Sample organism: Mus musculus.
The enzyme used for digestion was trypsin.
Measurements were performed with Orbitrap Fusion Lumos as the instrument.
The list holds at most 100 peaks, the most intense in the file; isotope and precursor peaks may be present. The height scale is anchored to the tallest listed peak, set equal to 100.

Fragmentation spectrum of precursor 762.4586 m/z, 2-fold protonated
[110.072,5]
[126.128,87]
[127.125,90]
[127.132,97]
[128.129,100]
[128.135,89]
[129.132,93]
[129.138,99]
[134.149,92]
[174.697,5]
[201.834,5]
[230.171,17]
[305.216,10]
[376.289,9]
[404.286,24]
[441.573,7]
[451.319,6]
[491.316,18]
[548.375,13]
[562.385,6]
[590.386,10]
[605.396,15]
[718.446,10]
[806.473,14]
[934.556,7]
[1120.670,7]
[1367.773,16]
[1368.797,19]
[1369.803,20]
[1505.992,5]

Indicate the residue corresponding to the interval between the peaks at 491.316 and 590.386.
The spacing of 99.070 matches valine (V), whose residue mass is 99.068.

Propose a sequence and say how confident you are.
[+304.2071]-VSVQGGSGPK[+304.2071]
Probability correct: 0.99

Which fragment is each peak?
126.13	reporter ion
127.13	reporter ion
127.13	reporter ion
128.13	reporter ion
128.14	reporter ion
129.13	reporter ion
129.14	reporter ion
134.15	reporter ion
305.22	whole tag
376.29	a_1
404.29	b_1
451.32	y_1
491.32	b_2
548.38	y_2
590.39	b_3
605.40	y_3
718.45	b_4
806.47	y_6

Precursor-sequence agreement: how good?
The calculated m/z comes out at 762.4555, for an error of +4.1 ppm.

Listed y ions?
y1, y2, y3 and y6.

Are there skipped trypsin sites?
None present.

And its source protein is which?
Diacylglycerol O-acyltransferase 1 (Dgat1, Q9Z2A7), residues 19 to 28.